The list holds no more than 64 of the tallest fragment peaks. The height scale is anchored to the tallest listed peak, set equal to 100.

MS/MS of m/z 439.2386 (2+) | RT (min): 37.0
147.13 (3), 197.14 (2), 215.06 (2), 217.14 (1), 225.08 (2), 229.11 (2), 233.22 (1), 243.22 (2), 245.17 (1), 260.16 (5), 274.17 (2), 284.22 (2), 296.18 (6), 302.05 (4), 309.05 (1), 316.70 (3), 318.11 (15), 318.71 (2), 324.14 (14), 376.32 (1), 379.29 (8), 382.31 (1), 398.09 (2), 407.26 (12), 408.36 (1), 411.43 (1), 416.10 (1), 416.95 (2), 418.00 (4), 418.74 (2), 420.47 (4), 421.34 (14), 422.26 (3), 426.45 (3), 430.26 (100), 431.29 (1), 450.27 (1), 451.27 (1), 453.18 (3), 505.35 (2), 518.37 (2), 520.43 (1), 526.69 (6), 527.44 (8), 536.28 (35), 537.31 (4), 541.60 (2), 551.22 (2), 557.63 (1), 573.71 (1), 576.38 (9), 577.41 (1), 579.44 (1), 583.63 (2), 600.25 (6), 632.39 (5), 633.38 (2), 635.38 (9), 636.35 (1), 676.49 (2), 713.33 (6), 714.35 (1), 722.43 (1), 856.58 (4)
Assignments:
y1+ 147.13
y2+ 260.16
y3+ 407.26
y4+ 536.28
y5+ 635.38
y5++ 318.11
b3-H2O+ 324.14
b4-H2O+ 453.18
b5-H2O+ 600.25
b6-H2O+ 713.33
a2+ 215.06
p-H2O++ 430.26
y3+ 13C 408.36
y4+ 13C 537.31
y5+ 13C 636.35
b6-H2O+ 13C 714.35
Best match: ELVEM[+15.9949]LK, 99%
PTMs: oxidation on M5; Formula: C38H68N8O13S; Calculated monoisotopic mass: 876.4627 Da; Bonds covered: 5 of 6; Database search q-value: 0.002; Precursor neutral mass: 876.463 Da; Residues whose order the peaks leave open: E1-L2

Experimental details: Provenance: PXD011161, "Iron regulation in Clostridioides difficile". The sample material stems from Clostridioides difficile 050-P50-2011. Cells lysed by sonication in urea/thiourea/CHAPS buffer, acetone precipitation, SDS-PAGE with lanes cut into 10 slices, in-gel trypsin digestion; nanoLC (self-packed C18, 80 min acetic acid/acetonitrile gradient) on an Orbitrap Elite. Proteins were cut into peptides with trypsin. Recorded with CID fragmentation (instrument: LTQ Orbitrap Elite). The fragment scans are low resolution (about ±0.5 m/z).